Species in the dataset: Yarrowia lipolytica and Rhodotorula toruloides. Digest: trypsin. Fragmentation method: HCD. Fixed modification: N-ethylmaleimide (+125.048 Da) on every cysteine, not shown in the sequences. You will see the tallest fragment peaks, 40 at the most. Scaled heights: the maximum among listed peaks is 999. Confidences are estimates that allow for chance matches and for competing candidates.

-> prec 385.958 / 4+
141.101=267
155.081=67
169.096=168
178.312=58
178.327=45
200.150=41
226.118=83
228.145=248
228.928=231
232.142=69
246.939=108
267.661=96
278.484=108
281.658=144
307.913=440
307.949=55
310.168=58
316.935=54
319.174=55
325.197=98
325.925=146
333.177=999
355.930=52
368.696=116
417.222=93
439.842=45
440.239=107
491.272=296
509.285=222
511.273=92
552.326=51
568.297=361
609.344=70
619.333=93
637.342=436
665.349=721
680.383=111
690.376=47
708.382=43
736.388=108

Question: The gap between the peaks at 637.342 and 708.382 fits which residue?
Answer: Between the peaks lies a gap of 71.040, matching alanine (A), for which the residue mass is 71.037.

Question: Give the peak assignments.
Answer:
440.239 y4
511.273 y5
568.297 y6
665.349 y7
333.177 y7++
736.388 y8
368.696 y8++
417.222 y9++
278.484 y9+++
228.145 b2
325.197 b3
509.285 b5
637.342 b7
319.174 b7++
708.382 b8
491.272 b5-H2O
281.658 b6-H2O++
619.333 b7-H2O
310.168 b7-H2O++
690.376 b8-H2O
200.150 a2
609.344 a7
680.383 a8
141.101 int(AP-CO)
155.081 int(PG)
169.096 int(AP)
226.118 int(GAP)

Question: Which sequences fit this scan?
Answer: RAPPSAGAPAPGAGHAR
Posterior probability: 99%

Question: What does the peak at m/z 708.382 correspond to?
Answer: m/z: 708.382 | Ion: b8 | Description: the first 8 residues (RAPPSAGA), charge 1+